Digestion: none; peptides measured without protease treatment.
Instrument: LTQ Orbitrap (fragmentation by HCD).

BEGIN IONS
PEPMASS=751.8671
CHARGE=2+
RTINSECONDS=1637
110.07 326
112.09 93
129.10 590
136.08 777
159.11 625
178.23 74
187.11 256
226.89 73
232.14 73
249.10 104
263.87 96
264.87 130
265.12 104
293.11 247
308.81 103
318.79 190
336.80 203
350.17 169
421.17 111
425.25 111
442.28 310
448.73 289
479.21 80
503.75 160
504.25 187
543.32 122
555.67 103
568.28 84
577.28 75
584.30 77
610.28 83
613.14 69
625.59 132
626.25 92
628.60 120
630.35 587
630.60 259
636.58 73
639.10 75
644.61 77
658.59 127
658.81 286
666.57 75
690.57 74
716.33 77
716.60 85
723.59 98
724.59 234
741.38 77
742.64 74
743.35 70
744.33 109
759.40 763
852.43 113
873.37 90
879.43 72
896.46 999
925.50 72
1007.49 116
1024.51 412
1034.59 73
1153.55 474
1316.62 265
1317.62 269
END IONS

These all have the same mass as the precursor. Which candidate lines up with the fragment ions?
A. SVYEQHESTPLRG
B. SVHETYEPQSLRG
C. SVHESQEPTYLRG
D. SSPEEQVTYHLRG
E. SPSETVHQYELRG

A. Series b and y, matched ions: 17 for A, 4 for B, 4 for C, 1 for D and 1 for E.

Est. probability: 0.99
Ions assigned:
110.07 imm H
112.09 imm R-NH3
136.08 imm Y
159.11 a2
187.11 b2
232.14 y2
265.12 YE-CO internal
293.11 YE internal
350.17 b3
421.17 YEQ internal
425.25 y4-NH3
442.28 y4
448.73 y8++
479.21 b4
503.75 y9-H2O++
504.25 y9-NH3++
543.32 y5
568.28 y10-H2O++
577.28 y10++
630.35 y6
658.81 y11++
716.33 a6
741.38 y7-H2O
743.35 parent-NH3++
744.33 b6
759.40 y7
873.37 b7
879.43 y8-NH3
896.46 y8
1007.49 y9-NH3
1024.51 y9
1153.55 y10
1316.62 y11
1317.62 y11 isotope